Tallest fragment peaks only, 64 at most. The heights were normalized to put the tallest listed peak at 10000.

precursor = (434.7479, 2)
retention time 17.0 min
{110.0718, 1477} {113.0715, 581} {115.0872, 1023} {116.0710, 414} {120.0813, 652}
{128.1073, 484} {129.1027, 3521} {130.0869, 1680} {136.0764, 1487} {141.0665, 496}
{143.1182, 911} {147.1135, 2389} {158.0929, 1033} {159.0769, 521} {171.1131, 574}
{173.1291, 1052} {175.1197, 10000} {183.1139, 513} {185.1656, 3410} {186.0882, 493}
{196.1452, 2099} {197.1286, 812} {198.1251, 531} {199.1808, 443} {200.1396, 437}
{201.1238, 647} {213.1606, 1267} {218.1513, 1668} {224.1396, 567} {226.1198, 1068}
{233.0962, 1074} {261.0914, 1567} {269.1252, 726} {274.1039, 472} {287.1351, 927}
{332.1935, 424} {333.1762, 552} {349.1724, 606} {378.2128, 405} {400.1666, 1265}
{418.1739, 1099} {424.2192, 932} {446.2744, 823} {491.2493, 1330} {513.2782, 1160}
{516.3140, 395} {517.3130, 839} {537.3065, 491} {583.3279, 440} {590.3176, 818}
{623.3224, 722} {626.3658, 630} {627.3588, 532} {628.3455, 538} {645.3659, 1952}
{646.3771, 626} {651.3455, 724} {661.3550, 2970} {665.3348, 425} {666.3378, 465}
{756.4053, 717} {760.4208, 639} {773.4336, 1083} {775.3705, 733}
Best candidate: QIE[Dehydrated]ALNAK
Confidence: 0.30
Alternatives: nothing close
Measured neutral mass: 867.481 Da
Peak annotations:
{110.0718, 1477} [unknown] {113.0715, 581} [unknown] {115.0872, 1023} [unknown] {116.0710, 414} [unknown] {120.0813, 652} [unknown]
{128.1073, 484} [unknown] {129.1027, 3521} [y(1)-18] {130.0869, 1680} [y(1)-17] {136.0764, 1487} [unknown] {141.0665, 496} [unknown]
{143.1182, 911} [unknown] {147.1135, 2389} [y(1)] {158.0929, 1033} [unknown] {159.0769, 521} [unknown] {171.1131, 574} [unknown]
{173.1291, 1052} [unknown] {175.1197, 10000} [unknown] {183.1139, 513} [unknown] {185.1656, 3410} [unknown] {186.0882, 493} [unknown]
{196.1452, 2099} [unknown] {197.1286, 812} [unknown] {198.1251, 531} [unknown] {199.1808, 443} [unknown] {200.1396, 437} [y(2)-18]
{201.1238, 647} [y(2)-17] {213.1606, 1267} [unknown] {218.1513, 1668} [y(2)] {224.1396, 567} [b(2)-18] {226.1198, 1068} [unknown]
{233.0962, 1074} [unknown] {261.0914, 1567} [unknown] {269.1252, 726} [unknown] {274.1039, 472} [unknown] {287.1351, 927} [unknown]
{332.1935, 424} [y(3)] {333.1762, 552} [unknown] {349.1724, 606} [unknown] {378.2128, 405} [unknown] {400.1666, 1265} [unknown]
{418.1739, 1099} [unknown] {424.2192, 932} [b(4)] {446.2744, 823} [unknown] {491.2493, 1330} [unknown] {513.2782, 1160} [unknown]
{516.3140, 395} [y(5)] {517.3130, 839} [unknown] {537.3065, 491} [b(5)] {583.3279, 440} [unknown] {590.3176, 818} [unknown]
{623.3224, 722} [unknown] {626.3658, 630} [unknown] {627.3588, 532} [unknown] {628.3455, 538} [unknown] {645.3659, 1952} [unknown]
{646.3771, 626} [unknown] {651.3455, 724} [b(6)] {661.3550, 2970} [unknown] {665.3348, 425} [unknown] {666.3378, 465} [unknown]
{756.4053, 717} [unknown] {760.4208, 639} [unknown] {773.4336, 1083} [unknown] {775.3705, 733} [unknown]

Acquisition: Enzyme used for proteolysis: trypsin. MS2 fragmentation method: HCD.